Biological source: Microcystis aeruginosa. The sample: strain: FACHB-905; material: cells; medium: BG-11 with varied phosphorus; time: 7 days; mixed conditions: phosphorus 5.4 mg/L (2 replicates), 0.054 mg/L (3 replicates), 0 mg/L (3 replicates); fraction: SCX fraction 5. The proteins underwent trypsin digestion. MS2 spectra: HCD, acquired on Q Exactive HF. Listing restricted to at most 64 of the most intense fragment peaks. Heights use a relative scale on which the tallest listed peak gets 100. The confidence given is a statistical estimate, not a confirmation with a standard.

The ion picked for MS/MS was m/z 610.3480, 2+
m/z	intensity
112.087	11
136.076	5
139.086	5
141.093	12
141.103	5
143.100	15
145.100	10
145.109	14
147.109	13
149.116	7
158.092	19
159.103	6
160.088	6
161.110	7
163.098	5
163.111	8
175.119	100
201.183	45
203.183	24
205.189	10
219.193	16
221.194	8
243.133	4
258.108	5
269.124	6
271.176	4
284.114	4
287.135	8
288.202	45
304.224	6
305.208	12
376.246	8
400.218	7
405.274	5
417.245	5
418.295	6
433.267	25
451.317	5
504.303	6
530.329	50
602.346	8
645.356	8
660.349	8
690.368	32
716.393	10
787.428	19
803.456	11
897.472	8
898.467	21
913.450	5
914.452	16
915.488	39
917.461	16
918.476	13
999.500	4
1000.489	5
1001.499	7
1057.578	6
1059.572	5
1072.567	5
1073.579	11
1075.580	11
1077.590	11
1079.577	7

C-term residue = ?
R = arginine.

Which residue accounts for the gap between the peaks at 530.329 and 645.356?
Gap 115.027: aspartate (D), residue mass 115.027.

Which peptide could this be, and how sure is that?
[iTRAQ8plex]-QAADILER - 0.99

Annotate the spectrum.
immonium R-17	112.087
y1-17	158.092
y1	175.119
internal-AAD	258.108
y2-17	287.135
y3-17	400.218
a1	405.274
y3	417.245
b1	433.267
b2	504.303
y4	530.329
y5	645.356
b4	690.368
y6	716.393
y7	787.428
b5	803.456

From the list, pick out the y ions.
y1, y3, y4, y5, y6 and y7.

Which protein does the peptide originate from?
Succinate-semialdehyde dehydrogenase [NAD(P)+] (MAE_25340, B0JI58), residues 53 to 60.

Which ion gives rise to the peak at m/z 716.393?
The peak at m/z 716.393 is the ion y6, which here means the last 6 residues (ADILER), charge 1+.